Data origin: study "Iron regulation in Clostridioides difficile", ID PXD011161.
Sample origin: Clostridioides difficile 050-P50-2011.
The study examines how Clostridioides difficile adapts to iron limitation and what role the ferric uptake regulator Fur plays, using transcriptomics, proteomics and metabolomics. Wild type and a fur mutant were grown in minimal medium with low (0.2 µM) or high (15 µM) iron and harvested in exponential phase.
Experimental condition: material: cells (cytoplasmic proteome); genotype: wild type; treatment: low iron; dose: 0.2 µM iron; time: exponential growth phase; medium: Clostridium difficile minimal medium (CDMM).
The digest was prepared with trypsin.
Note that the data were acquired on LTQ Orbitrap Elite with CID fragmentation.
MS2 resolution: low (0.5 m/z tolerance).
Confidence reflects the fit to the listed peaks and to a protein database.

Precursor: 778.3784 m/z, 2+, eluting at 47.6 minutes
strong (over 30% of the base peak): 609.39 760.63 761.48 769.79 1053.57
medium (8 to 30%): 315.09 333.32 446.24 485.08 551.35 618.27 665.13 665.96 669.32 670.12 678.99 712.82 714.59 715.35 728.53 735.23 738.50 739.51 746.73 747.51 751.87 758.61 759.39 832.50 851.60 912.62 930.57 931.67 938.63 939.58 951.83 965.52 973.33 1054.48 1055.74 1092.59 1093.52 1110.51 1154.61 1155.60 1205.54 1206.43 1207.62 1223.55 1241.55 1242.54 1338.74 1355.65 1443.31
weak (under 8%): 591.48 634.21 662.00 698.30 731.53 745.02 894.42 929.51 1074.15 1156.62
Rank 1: ISNSTDSIEYIEGK (99%)
Modifications: none
Molecular formula: C66H106N16O27
Precursor error: +0.6 ppm
Bond coverage: 10 of 13
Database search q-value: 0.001
Protein match: Magnesium transporter (CD630_14250, Q18BU8)
Precursor neutral mass: 1554.742 Da
Order not shown by the fragments: I1-S2, E12-K14
Matched peaks: {"769.79": "precursor-H2O++", "609.39": "y5", "1053.57": "y9", "1054.48": "y9 isotope", "738.50": "y6", "851.60": "y7", "1241.55": "y11", "1242.54": "y11 isotope", "938.63": "y8", "446.24": "y4", "1205.54": "b11-H2O", "333.32": "y3", "1154.61": "y10", "315.09": "b3", "1355.65": "y12", "1092.59": "b10-H2O", "1223.55": "b11", "1338.74": "y12-NH3", "618.27": "b6", "739.51": "y6 isotope", "930.57": "b9-NH3", "1110.51": "b10", "929.51": "b9-H2O", "591.48": "y5-H2O"}